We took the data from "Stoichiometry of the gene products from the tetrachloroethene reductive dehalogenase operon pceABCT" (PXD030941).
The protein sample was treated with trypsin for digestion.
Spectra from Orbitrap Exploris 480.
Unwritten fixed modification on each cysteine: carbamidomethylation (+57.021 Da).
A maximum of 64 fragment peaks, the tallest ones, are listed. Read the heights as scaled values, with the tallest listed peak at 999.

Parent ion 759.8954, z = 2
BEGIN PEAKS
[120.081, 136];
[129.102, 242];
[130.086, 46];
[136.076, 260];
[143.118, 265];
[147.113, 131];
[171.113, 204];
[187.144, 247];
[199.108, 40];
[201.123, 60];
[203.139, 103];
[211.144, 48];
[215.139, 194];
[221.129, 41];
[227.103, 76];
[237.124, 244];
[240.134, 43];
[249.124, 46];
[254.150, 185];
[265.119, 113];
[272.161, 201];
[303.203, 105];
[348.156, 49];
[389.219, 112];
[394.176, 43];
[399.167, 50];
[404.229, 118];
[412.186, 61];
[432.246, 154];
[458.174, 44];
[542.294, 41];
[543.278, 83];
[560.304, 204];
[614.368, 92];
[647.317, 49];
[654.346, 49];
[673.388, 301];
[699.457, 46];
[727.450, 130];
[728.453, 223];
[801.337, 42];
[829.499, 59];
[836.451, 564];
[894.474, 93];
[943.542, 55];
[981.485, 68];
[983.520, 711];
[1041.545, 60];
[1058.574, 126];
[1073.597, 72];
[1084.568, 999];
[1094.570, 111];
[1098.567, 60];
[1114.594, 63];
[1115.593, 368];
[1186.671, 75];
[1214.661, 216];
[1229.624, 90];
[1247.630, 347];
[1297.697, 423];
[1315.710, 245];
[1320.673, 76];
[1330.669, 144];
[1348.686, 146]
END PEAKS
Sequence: GLTYTFYLQEGVK
Est. probability: 99%
Other candidates: none
Formula: C72H107N15O21
Calculated monoisotopic mass: 1517.7766 Da
Explained intensity: 65%
Bond coverage: 10 of 12
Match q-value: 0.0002
Residues the ladder does not order: G1-L2, G11-V12
Matched peaks:
1084.568,y9
983.520,y8
836.451,y7
1247.630,y10
673.388,y6
143.118,a2
136.076,immonium Y
187.144,LT-CO internal
237.124,TY-CO internal
129.102,y1-H2O
560.304,y5
171.113,b2
272.161,b3
215.139,LT internal
254.150,b3-H2O
432.246,y4
1348.686,y11
1330.669,y11-H2O
120.081,immonium F
147.113,y1
265.119,TY internal
303.203,y3
1229.624,y10-H2O
543.278,y5-NH3
412.186,YTF internal
130.086,y1-NH3
249.124,TF internal
394.176,YTF-H2O internal
542.294,y5-H2O
221.129,TF-CO internal